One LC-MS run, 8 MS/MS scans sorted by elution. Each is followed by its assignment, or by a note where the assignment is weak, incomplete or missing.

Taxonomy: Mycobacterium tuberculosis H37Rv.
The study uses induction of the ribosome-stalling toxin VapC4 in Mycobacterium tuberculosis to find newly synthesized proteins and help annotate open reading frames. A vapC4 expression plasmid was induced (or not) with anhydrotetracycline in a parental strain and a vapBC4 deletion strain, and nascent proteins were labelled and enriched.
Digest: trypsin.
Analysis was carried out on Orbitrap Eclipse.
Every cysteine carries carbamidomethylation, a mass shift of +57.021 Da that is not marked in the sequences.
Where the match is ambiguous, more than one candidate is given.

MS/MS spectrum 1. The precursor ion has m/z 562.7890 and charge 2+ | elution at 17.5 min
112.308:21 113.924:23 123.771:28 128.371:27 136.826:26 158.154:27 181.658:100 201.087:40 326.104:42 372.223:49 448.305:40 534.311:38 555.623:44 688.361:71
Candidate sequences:
- AEVHGTASPQK 75%
Ions assigned:
| m/z | ion |
|---|---|
| 201.087 | b2 |
| 372.223 | y3 |
| 688.361 | y7 |

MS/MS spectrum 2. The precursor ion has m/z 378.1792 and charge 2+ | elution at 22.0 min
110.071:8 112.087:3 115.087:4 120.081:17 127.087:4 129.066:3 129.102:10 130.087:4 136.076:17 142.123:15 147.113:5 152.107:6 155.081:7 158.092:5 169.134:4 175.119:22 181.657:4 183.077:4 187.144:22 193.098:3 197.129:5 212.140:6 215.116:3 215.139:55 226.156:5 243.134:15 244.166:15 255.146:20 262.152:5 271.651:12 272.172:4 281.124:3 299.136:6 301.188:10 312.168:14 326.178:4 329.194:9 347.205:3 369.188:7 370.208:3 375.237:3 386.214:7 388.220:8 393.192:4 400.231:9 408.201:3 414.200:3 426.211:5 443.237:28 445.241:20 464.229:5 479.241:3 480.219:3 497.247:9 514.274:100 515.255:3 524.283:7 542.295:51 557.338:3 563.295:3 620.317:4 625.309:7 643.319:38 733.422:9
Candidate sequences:
- AGYAAM[+15.9949]R 60%
Ions assigned:
| m/z | ion |
|---|---|
| 112.087 | immonium R-NH3 |
| 129.066 | b2 |
| 136.076 | immonium Y |
| 158.092 | y1-NH3 |
| 175.119 | y1 |
| 393.192 | y3 |
| 400.231 | y4-CH4SO |
| 464.229 | y4 |
| 563.295 | y5-CH4SO |
| 620.317 | y6-CH4SO |
Probably mixed in: LEAGGGPR/2 at m/z 378.70, with b2 243.134, y2 272.172, y3 329.194, y4 386.214, y5 443.237, y6 514.274, y7 643.319

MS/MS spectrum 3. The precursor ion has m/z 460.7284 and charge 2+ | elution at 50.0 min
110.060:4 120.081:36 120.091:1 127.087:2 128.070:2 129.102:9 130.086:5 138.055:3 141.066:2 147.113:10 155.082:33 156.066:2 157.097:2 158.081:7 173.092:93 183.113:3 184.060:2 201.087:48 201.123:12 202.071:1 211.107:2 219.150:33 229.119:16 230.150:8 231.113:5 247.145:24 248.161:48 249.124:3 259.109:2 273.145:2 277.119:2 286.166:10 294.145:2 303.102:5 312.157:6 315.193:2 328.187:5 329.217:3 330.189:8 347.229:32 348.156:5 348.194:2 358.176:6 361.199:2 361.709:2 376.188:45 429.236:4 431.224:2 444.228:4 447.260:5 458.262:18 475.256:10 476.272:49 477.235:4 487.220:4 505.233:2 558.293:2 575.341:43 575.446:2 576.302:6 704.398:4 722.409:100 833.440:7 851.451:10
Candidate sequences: unknown

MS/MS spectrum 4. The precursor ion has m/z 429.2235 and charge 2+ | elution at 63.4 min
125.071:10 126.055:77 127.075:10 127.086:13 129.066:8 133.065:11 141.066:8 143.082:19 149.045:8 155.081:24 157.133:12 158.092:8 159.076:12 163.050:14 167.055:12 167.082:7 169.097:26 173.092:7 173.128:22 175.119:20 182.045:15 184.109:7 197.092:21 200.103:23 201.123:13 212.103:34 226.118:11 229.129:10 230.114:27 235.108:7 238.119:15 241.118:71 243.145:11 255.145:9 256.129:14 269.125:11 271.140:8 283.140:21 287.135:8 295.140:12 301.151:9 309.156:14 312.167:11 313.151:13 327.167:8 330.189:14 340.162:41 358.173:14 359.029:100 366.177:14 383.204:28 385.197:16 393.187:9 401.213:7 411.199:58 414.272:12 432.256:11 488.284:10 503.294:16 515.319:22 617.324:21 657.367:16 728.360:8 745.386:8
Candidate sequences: unassigned

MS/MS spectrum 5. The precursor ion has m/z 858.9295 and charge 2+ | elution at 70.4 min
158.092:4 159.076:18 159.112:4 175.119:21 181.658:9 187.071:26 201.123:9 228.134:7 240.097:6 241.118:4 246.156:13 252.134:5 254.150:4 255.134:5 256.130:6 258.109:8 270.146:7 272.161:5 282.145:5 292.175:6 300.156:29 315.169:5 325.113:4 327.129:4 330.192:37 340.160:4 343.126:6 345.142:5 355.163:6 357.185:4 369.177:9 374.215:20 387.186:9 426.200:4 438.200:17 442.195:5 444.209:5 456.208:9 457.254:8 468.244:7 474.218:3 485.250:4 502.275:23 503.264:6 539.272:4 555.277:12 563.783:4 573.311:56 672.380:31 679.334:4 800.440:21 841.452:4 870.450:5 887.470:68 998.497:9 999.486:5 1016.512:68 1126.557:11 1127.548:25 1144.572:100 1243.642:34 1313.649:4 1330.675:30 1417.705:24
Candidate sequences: none found

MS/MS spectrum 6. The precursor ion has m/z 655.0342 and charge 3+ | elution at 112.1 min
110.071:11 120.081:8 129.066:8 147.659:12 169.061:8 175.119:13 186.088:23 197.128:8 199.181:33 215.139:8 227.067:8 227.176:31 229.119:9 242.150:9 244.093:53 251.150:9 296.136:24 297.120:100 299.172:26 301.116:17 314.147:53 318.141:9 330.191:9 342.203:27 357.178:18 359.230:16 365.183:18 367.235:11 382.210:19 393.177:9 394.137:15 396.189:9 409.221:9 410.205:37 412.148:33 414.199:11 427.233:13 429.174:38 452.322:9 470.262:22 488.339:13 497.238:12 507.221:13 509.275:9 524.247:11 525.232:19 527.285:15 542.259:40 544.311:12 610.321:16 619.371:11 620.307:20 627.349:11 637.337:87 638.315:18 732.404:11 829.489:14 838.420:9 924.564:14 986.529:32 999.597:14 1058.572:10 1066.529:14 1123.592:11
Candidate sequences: none found

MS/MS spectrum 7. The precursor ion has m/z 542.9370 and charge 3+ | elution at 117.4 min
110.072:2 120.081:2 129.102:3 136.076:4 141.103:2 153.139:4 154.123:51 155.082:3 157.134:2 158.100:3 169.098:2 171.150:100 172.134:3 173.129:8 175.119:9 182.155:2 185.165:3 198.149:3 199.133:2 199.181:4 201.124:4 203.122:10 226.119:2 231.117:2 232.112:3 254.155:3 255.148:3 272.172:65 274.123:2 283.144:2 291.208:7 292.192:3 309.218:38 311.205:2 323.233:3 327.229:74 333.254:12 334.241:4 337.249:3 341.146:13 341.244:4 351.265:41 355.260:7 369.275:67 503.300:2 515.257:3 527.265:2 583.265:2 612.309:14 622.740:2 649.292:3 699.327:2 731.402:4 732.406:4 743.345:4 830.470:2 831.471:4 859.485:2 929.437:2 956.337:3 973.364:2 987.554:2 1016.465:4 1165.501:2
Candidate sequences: no confident match

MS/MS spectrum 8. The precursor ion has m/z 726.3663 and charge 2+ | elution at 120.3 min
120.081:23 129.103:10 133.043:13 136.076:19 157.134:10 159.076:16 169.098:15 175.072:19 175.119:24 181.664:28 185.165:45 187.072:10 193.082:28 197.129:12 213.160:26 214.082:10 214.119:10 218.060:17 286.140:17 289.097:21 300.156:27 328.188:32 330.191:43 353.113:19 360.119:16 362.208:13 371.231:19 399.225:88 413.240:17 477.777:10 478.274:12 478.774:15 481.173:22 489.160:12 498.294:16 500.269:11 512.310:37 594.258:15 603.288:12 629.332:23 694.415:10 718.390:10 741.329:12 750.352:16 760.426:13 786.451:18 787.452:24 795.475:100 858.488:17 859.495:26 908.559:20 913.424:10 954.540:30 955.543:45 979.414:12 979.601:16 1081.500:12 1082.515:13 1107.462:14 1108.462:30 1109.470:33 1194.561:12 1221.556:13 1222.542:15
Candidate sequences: unknown